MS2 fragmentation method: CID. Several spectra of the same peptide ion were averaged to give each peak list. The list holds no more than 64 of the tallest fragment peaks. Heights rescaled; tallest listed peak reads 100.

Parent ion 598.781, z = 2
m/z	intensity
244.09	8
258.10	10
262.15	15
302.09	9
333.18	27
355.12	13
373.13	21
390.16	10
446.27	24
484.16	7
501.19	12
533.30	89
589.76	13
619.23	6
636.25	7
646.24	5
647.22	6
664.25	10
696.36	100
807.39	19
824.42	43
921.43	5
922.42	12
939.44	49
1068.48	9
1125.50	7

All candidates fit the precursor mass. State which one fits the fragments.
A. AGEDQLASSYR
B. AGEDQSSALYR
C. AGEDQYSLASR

C. The b and y ions that match come to 8 for A, 8 for B and 13 for C.

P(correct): 99%
Explained peaks: 244.09 [int. DQ], 258.10 [b3], 262.15 [y2], 302.09 [int. GED], 333.18 [y3], 355.12 [b4-H2O], 373.13 [b4], 446.27 [y4], 484.16 [b5-NH3], 501.19 [b5], 533.30 [y5], 589.76 [precursor-H2O(2+)], 636.25 [a6], 646.24 [b6-H2O], 647.22 [b6-NH3], 664.25 [b6], 696.36 [y6], 807.39 [y7-NH3], 824.42 [y7], 921.43 [y8-H2O], 922.42 [y8-NH3], 939.44 [y8], 1068.48 [y9], 1125.50 [y10]